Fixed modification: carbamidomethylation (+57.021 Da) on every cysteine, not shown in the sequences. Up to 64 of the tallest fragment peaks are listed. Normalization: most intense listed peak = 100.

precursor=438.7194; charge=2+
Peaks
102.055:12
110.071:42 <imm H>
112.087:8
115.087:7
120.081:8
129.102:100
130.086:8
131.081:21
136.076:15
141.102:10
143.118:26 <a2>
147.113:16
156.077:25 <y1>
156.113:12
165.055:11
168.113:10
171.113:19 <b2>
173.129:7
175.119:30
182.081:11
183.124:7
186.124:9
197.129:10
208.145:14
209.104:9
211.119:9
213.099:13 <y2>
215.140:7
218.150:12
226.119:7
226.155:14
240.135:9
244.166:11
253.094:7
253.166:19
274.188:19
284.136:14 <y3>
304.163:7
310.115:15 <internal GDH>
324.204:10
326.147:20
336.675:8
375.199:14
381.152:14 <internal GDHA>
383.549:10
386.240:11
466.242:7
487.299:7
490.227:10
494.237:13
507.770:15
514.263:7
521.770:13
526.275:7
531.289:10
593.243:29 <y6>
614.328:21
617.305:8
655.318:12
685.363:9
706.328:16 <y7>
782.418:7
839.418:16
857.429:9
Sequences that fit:
1. VAIGDHAGH [0.99]
PTMs: none; Chemical formula: C37H57N13O12; Monoisotopic mass: 875.4250 Da; Precursor error: -0.8 ppm; Backbone bonds with an ion: 5 of 8; Species: Caenorhabditis elegans; Cleavage: one end was not made by the enzyme; Stretches of unproven order: V1-A2, G4-H6

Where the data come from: The sample under study is from Caenorhabditis elegans. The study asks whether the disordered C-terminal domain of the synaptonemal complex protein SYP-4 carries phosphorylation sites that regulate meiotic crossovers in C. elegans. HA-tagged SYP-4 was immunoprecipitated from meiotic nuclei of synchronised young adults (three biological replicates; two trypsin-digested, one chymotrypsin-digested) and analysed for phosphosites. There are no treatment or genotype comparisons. Recorded for this sample: strain: syp-4::ha(ie29); gfp::cosa-1(meIs8); genotype: HA-tagged SYP-4, GFP-tagged COSA-1; material: meiotic nuclei from germline; time: young adult (48 hours after L1); medium: peptone-enriched nematode growth medium with E. coli OP50; treatment: bait: anti-HA antibody (SYP-4::HA); extract: anti-HA immunoprecipitation, in-gel digestion. The protease here was chymotrypsin.